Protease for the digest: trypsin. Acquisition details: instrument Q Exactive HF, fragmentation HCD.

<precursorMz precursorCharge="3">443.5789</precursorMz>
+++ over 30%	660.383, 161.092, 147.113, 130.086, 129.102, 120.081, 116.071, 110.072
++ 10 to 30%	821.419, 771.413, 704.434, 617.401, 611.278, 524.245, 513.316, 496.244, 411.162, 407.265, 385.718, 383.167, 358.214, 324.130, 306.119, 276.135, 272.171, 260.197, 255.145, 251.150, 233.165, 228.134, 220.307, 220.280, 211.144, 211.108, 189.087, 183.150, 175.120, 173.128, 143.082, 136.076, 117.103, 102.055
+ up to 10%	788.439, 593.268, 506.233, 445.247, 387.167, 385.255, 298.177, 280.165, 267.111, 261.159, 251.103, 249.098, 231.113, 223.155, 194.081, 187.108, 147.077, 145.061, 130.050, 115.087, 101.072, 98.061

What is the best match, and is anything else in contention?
{"TSGEHLSPIFLK": 0.99}

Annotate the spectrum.
  102.055 immonium E
  110.072 immonium H
  120.081 immonium F
  129.102 y1-H2O
  130.086 y1-NH3
  147.113 y1
  161.092 a2
  189.087 b2
  260.197 y2
  280.165 internal-LSP-H2O
  298.177 internal-LSP
  306.119 internal-GEH-H2O
  324.130 internal-GEH
  358.214 internal-PIF
  407.265 y3
  411.162 internal-SGEH
  445.247 internal-SPIF
  617.401 y5
  704.434 y6

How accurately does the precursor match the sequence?
That is an error of +1.0 ppm, since the calculated m/z is 443.5785.

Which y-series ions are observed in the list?
y1, y2, y3, y5 and y6.

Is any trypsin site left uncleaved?
No site was missed.